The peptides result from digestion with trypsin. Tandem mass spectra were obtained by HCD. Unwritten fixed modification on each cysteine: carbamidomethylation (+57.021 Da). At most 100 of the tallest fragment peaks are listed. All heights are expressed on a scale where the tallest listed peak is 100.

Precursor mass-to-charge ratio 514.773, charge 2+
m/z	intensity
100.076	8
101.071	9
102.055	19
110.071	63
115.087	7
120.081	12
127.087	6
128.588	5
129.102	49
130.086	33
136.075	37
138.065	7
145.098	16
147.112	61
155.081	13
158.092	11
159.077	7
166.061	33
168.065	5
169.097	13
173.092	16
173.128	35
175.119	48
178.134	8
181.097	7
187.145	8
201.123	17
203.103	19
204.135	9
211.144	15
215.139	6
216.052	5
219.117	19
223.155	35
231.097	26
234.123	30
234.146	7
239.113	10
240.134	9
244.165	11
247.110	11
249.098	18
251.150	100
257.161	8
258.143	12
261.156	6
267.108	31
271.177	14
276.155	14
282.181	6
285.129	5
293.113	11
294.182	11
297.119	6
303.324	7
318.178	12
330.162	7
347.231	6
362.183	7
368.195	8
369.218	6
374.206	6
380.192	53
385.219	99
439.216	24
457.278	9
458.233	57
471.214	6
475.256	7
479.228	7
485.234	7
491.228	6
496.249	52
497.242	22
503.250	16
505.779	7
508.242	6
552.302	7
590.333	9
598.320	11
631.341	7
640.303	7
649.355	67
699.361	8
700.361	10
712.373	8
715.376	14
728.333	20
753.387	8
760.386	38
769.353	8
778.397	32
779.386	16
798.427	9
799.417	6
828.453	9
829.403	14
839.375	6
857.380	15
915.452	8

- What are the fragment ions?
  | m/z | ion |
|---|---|
| 147.112 | y1 |
| 276.155 | y2 |
| 439.216 | y3 |
| 552.302 | y4 |
| 649.355 | y5 |
| 778.397 | y6 |
| 915.452 | y7 |
| 458.233 | y7^2 |
| 251.150 | b2 |
| 380.192 | b3 |
| 590.333 | b5 |
| 753.387 | b6 |
| 129.102 | y1-18 |
| 130.086 | y1-17 |
| 258.143 | y2-18 |
| 631.341 | y5-18 |
| 760.386 | y6-18 |
| 362.183 | b3-18 |
| 368.195 | b6-18^2 |
| 223.155 | a2 |
| 374.206 | int. PLY |
| 503.250 | int. EPLY |
| 102.055 | imm. E |
| 110.071 | imm. H |
| 136.075 | imm. Y |

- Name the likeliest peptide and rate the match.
  LHEPLYEK - firm

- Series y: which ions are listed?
  y1, y2, y3, y4, y5, y6 and y7.

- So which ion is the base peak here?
  m/z 251.150 is labelled b2, which refers to the first 2 residues (LH), charge 1+.

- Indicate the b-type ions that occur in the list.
  b2, b3, b5 and b6.